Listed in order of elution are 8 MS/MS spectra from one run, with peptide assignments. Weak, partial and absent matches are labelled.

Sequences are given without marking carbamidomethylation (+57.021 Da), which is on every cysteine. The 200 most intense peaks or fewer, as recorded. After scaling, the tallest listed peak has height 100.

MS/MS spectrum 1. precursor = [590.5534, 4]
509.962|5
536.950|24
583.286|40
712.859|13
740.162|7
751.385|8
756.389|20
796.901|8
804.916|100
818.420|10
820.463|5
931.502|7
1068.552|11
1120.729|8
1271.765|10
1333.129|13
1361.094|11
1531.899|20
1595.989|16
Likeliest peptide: KNQPDPAPSENLHIQKWNSR [0.90]
Peak assignments: 536.950 is y13+++, 583.286 is b5, 712.859 is y11++, 751.385 is b7, 756.389 is y12++, 804.916 is y13++, 818.420 is y6, 931.502 is y7, 1068.552 is y8

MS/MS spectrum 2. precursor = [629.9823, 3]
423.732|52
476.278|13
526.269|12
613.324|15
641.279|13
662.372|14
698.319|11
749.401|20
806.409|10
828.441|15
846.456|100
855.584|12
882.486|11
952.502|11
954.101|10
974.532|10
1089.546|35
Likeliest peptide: SSVPSNNIDGAPSSVELSK [0.90]
Peak assignments: 423.732 is y8++, 476.278 is y4, 613.324 is int(PSSVEL), 662.372 is y6, 749.401 is y7, 828.441 is y8-H2O, 846.456 is y8, 1089.546 is y11

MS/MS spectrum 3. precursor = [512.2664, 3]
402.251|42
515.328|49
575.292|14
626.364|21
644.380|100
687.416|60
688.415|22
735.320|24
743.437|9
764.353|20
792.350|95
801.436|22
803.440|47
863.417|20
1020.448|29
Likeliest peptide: VRDFGCGVELINR [0.99]
Peak assignments: 402.251 is y3, 515.328 is y4, 575.292 is b5, 626.364 is y5-H2O, 644.380 is y5, 735.320 is b6, 743.437 is y6, 764.353 is a7, 792.350 is b7, 1020.448 is b9

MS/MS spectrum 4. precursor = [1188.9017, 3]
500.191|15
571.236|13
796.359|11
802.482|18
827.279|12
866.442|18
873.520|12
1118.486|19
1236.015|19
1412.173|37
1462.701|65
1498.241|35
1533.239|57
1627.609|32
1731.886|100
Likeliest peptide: [Acetyl]-AEEQAATAM[Oxidation]ETSAVEKQPETTTEAEAPSLTTKR [0.60]
Peak assignments: 500.191 is b4, 571.236 is b5, 796.359 is b8-H2O, 802.482 is y7, 866.442 is y16++, 873.520 is y8, 1533.239 is y29++, 1731.886 is y16

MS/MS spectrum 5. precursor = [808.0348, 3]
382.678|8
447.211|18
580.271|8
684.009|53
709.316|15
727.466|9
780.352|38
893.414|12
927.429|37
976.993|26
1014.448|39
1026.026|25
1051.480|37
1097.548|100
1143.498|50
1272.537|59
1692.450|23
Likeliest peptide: SAPLSHNSQEVEESFAEEEFR [0.90]
Peak assignments: 580.271 is y4, 709.316 is y5, 780.352 is y6, 927.429 is y7, 1014.448 is y8, 1051.480 is b10, 1143.498 is y9, 1272.537 is y10

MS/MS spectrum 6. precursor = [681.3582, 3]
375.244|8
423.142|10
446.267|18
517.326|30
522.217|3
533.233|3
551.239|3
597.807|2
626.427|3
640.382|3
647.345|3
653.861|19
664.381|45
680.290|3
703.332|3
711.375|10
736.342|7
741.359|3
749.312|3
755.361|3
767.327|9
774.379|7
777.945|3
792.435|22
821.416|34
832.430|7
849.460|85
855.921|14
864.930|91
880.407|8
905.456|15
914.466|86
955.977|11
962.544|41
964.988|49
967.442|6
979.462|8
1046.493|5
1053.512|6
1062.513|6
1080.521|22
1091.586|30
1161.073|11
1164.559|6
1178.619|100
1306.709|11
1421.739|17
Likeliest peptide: ITVSGYDKSEIGQFAATVR [0.99]
Peak assignments: 446.267 is y4, 647.345 is y6-NH3, 653.861 is y12++, 664.381 is y6, 711.375 is y13++, 792.435 is y7, 821.416 is y15++, 832.430 is y8-NH3, 849.460 is y8, 855.921 is y16-H2O++, 864.930 is y16++, 905.456 is y17-H2O++, 914.466 is y17++, 955.977 is y18-H2O++, 962.544 is y9, 964.988 is y18++, 1062.513 is b10-H2O, 1080.521 is b10, 1091.586 is y10, 1178.619 is y11, 1306.709 is y12, 1421.739 is y13

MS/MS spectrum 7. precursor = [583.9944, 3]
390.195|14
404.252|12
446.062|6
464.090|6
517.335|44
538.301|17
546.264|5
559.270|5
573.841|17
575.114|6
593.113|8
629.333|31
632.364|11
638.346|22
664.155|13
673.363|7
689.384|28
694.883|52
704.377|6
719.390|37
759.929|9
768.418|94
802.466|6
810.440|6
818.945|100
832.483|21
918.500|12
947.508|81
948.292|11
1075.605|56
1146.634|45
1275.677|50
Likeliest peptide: ITFLEAKDISDLGSLK [0.99]
Peak assignments: 404.252 is y4, 517.335 is y5, 538.301 is y10++, 629.333 is y12-H2O++, 632.364 is y6, 638.346 is y12++, 694.883 is y13++, 719.390 is y7, 768.418 is y14++, 810.440 is y15-NH3++, 818.945 is y15++, 832.483 is y8, 918.500 is b8, 947.508 is y9, 1075.605 is y10, 1146.634 is y11, 1275.677 is y12

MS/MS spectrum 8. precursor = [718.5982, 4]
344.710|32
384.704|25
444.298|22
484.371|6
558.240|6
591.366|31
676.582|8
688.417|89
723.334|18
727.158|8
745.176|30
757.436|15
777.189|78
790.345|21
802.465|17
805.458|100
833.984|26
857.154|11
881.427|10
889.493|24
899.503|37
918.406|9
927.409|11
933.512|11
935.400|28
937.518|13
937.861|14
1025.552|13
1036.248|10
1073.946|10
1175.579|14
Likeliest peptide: SSM[Oxidation]VHYDEKGEEGLFSGLSNPFIVGR [0.45] / SSM[Oxidation]VHYDEKGEEGLFSGLSNPFLVGR [0.45]
I/L variants: identical fragment masses.
Peak assignments for the first candidate: 344.710 is y6++, 444.298 is y4, 558.240 is b5, 591.366 is y5, 688.417 is y6, 802.465 is y7, 889.493 is y8, 935.400 is b17++

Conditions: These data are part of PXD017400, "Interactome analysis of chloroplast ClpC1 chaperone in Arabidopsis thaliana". The sample was taken from Arabidopsis thaliana. The digest was prepared with trypsin. MS used: Q Exactive.